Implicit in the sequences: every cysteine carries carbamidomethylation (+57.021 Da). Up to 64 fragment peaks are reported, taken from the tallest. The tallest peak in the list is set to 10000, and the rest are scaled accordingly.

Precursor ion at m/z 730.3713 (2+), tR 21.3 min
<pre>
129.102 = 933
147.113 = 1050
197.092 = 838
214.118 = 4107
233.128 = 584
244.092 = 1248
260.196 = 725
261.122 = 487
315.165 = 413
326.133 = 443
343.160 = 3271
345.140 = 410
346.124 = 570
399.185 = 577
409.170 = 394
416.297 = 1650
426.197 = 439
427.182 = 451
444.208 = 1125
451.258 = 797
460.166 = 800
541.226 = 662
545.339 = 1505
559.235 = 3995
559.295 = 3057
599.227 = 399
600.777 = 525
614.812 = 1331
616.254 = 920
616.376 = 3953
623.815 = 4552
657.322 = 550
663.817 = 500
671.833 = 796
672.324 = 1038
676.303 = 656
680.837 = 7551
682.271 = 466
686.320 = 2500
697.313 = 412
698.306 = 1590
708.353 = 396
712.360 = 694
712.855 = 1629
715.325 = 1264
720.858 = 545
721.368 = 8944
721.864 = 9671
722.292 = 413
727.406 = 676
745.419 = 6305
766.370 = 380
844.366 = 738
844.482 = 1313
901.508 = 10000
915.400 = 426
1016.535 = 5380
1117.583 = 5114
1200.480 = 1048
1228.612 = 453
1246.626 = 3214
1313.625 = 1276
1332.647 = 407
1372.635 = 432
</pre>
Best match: VNETDGVEAERLK 0.99
Elemental formula: C60H102N18O24
Theoretical neutral mass: 1458.7314 Da
Mass error: -2.3 ppm
Backbone bonds with an ion: 12 of 12
Measured neutral mass: 1458.728 Da
Labelled peaks: y8 (901.508) | parent-NH3++ (721.864) | parent-H2O++ (721.368) | y12++ (680.837) | y6 (745.419) | y9 (1016.535) | y10 (1117.583) | y11++ (623.815) | b2 (214.118) | b5 (559.235) | y5 (616.376) | b3 (343.160) | y11 (1246.626) | y10++ (559.295) | y3 (416.297) | y4 (545.339) | y11-H2O++ (614.812) | y7 (844.482) | b12 (1313.625) | b7 (715.325) | int NE (244.092) | b4 (444.208) | y1 (147.113) | y12-NH3++ (672.324) | y1-H2O (129.102) | b6 (616.254) | b2-NH3 (197.092) | int NETD (460.166) | y8++ (451.258) | y12-H2O++ (671.833) | b8 (844.366) | y2 (260.196) | y6-H2O (727.406) | b5-H2O (541.226) | int ETD (346.124) | b12++ (657.322) | b11++ (600.777) | y11-H2O (1228.612) | b4-NH3 (427.182) | b3-NH3 (326.133) | b4-H2O (426.197) | b9 (915.400) | a3 (315.165) | b7-H2O (697.313) | int NET (345.140) | b6-NH3 (599.227)

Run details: Conditions of this sample: run type: standard. Fragmented by HCD. Source: synthetic peptides.